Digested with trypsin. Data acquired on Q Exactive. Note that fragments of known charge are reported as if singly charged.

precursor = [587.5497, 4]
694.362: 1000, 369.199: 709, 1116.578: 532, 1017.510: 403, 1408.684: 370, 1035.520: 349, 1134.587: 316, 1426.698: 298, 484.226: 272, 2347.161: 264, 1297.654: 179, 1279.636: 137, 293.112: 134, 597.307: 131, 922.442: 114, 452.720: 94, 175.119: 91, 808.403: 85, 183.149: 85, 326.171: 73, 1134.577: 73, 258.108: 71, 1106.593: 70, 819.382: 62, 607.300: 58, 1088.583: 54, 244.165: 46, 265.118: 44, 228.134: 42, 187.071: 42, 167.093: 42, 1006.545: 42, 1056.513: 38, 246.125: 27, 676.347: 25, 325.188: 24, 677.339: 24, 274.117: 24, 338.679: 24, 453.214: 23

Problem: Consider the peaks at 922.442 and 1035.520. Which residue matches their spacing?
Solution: The spacing of 113.078 matches leucine or isoleucine (L/I), whose residue mass is 113.084.

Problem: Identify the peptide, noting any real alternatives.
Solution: EGAIHREELVYELNPLDH[+57.0215]R
Certainty: 90%

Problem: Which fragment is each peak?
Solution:
175.119  y1
369.199  y2
484.226  y3
597.307  y4
694.362  y5
808.403  y6
607.300  y9++
187.071  b2
258.108  b3
922.442  b8
1035.520  b9
1134.587  b10
1297.654  b11
1426.698  b12
676.347  y5-H2O
677.339  y5-NH3
338.679  y5-H2O++
452.720  b8-H2O++
1017.510  b9-H2O
1116.578  b10-H2O
1279.636  b11-H2O
1408.684  b12-H2O
1106.593  a10
2347.161  p
228.134  LN internal
265.118  YE-CO internal
293.112  YE internal
325.188  LNP internal
326.171  PLD internal

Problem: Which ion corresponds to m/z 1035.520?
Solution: The peak at m/z 1035.520 is the ion b9, which here means the first 9 residues (EGAIHREEL), charge 1+.

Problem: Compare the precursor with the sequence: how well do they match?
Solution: Calculated m/z 587.5502 implies an error of -0.8 ppm.